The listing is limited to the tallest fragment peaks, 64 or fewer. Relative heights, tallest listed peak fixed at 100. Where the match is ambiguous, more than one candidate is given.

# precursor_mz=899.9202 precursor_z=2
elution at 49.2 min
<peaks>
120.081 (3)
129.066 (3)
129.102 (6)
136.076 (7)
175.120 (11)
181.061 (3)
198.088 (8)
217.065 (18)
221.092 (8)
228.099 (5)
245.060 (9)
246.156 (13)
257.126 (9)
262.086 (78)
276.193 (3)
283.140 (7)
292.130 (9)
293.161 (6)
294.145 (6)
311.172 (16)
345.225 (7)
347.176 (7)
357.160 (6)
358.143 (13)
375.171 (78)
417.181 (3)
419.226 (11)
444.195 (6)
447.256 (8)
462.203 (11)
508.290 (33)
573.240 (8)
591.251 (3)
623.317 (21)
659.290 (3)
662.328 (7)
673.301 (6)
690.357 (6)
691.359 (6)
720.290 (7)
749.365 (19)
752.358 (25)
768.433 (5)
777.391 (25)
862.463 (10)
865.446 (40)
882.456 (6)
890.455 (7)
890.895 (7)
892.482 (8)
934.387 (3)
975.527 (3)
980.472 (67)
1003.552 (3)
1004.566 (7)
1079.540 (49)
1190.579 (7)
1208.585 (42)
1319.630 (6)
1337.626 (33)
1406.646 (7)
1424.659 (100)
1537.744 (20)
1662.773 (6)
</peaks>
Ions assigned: 175.120 -> y1, 246.156 -> y2, 345.225 -> y3, 508.290 -> y4, 623.317 -> y5, 752.358 -> y6, 865.446 -> y7, 980.472 -> y8, 1079.540 -> y9, 1208.585 -> y10, 1337.626 -> y11, 1424.659 -> y12, 1537.744 -> y13, 262.086 -> b2, 375.171 -> b3, 462.203 -> b4, 591.251 -> b5, 720.290 -> b6, 934.387 -> b8, 1190.579 -> y10-H2O, 1406.646 -> y12-H2O, 198.088 -> b2-CH4SO, 245.060 -> b2-NH3, 311.172 -> b3-CH4SO, 357.160 -> b3-H2O, 358.143 -> b3-NH3, 444.195 -> b4-H2O, 573.240 -> b5-H2O, 347.176 -> a3, 136.076 -> imm. Y
Top hit: M[+15.9949]NLSEEVDLEDYVAR, probability 99%
Modifications: oxidation on M1 | Calculated mass: 1797.8091 Da | Matched intensity: 75% | Source protein: 26S proteasome regulatory subunit 6B (PSMC4, P43686) | Organism: Homo sapiens | Measured neutral mass: 1797.826 Da | Residues the ladder does not order: M1-N2

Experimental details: Species of origin: Homo sapiens. Digestion protease: trypsin. Fragmentation mode: HCD.